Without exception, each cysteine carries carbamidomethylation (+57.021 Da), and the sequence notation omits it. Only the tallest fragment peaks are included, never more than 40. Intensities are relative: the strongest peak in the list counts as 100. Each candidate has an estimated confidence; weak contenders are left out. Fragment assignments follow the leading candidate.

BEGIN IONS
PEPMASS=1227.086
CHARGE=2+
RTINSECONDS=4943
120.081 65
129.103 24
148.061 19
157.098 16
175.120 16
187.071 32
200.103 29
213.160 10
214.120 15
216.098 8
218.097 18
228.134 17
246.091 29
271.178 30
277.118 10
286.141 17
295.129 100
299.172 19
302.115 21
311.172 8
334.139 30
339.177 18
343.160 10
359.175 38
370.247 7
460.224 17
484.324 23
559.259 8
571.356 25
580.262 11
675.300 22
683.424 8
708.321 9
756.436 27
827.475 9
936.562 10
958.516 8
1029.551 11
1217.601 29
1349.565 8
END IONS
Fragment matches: 120.081 (immonium F), 148.061 (y(1)), 200.103 (internal AAG), 214.120 (internal GVG), 218.097 (a(2)), 228.134 (internal AGV), 246.091 (b(2)), 277.118 (y(2)-H2O), 286.141 (internal VGE), 295.129 (y(2)), 299.172 (internal VAAG), 334.139 (internal GEF), 343.160 (internal GVGE), 359.175 (b(3)), 460.224 (b(4)), 580.262 (y(5)), 708.321 (y(7))
Potential peptides:
#1 NMITGTSQADCAVLIVAAGVGEFE - 90%
Calculated monoisotopic mass: 2452.1614 Da | Intensity explained: 54% | Precursor neutral mass: 2452.157 Da | Specificity: one end was not made by the enzyme | Order not shown by the fragments: N1-M2, G5-A17, A18-G19, V20-E22

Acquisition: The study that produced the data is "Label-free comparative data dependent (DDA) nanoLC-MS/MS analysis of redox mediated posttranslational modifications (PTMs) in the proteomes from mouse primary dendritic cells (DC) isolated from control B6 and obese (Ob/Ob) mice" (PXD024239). The sample was taken from Mus musculus. For digestion, trypsin was used. The peptides were measured on Q Exactive HF.